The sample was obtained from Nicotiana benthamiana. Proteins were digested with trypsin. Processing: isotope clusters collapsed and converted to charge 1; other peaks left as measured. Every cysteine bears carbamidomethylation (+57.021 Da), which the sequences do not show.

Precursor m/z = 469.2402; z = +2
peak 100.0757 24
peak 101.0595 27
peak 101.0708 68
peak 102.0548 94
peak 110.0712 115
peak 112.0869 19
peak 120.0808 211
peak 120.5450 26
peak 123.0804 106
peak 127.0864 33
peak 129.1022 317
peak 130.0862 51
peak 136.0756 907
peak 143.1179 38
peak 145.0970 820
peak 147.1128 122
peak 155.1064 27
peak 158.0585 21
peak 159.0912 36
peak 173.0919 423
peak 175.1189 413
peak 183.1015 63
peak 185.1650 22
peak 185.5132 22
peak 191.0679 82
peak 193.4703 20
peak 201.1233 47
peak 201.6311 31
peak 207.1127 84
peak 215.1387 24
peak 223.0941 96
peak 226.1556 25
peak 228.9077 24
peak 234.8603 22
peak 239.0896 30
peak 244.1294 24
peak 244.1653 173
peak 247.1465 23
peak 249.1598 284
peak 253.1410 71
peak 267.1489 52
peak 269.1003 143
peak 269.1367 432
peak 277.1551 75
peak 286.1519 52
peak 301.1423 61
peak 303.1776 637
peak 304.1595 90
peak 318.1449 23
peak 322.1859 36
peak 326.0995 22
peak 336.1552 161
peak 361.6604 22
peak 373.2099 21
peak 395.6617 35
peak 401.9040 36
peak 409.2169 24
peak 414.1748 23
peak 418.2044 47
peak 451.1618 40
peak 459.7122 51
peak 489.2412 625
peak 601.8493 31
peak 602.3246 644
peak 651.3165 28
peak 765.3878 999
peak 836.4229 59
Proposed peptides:
- TAYLADQR [99%]
Theoretical neutral mass: 936.4665 Da; Explained intensity: 66%
Fragment ions:
immonium Q	101.0708
immonium R-17	112.0869
immonium Y	136.0756
a2	145.0970
b2	173.0919
y1	175.1189
int YL-28	249.1598
int YL	277.1551
y2-17	286.1519
y2	303.1776
b3-18	318.1449
b3	336.1552
y3	418.2044
y4	489.2412
y5	602.3246
y6	765.3878
y7	836.4229